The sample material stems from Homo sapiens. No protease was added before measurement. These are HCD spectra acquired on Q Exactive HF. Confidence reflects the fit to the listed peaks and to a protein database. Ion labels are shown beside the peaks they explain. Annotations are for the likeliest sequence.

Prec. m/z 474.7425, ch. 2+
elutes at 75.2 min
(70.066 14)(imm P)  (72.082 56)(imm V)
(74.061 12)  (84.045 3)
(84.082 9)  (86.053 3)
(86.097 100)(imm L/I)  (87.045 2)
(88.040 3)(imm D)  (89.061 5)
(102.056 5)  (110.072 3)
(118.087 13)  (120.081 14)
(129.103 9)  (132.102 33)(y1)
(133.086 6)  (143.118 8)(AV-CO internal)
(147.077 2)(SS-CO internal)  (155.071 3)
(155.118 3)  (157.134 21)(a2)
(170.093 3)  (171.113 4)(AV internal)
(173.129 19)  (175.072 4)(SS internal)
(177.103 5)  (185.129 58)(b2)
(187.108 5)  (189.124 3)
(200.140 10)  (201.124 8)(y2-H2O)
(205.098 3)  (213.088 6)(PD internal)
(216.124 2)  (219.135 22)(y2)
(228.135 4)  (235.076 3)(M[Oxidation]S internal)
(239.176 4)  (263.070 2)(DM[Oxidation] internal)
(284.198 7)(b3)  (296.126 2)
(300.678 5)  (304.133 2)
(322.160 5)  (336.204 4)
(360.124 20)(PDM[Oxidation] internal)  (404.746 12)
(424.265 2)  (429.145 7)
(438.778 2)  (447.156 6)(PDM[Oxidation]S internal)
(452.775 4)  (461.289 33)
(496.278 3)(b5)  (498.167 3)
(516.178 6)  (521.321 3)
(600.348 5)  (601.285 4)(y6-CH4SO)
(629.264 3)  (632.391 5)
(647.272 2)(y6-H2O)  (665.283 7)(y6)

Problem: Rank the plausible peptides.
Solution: LAVPDM[Oxidation]SSL [0.99]

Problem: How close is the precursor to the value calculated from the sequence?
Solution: The calculated value is m/z 474.7390, and the resulting error is +7.4 ppm.

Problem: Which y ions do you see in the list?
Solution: y1, y2 and y6.